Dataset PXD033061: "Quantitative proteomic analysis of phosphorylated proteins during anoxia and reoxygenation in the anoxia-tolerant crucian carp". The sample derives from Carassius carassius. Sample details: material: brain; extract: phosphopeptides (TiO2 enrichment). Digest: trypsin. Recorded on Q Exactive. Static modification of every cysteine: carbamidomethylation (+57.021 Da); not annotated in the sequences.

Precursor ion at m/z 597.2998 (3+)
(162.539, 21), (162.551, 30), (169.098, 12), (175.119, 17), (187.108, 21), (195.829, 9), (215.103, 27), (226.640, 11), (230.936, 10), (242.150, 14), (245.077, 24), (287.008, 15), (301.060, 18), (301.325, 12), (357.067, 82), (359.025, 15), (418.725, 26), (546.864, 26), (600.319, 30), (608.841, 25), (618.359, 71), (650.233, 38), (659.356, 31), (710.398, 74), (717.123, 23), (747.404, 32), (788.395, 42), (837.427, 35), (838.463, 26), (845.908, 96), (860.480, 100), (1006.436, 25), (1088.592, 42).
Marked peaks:
y1 +R 175.119
y5 618.359
y6 +E 747.404
y7 +L 860.480
y9 +EV 1088.592
y10 2+ +Q 608.841
y11 2+ +T 659.356
y13 2+ +EE 788.395
y14 2+ +D 845.908
b2 +VD 215.103
y10-NH3 2+ 600.319
a2 187.108
internal DE 245.077
Best hit: VDEETQEVLESLKDR [99%]
Modifications: none; Precursor error: +1.9 ppm; Matched intensity: 52%; Backbone bonds with an ion: 9 of 14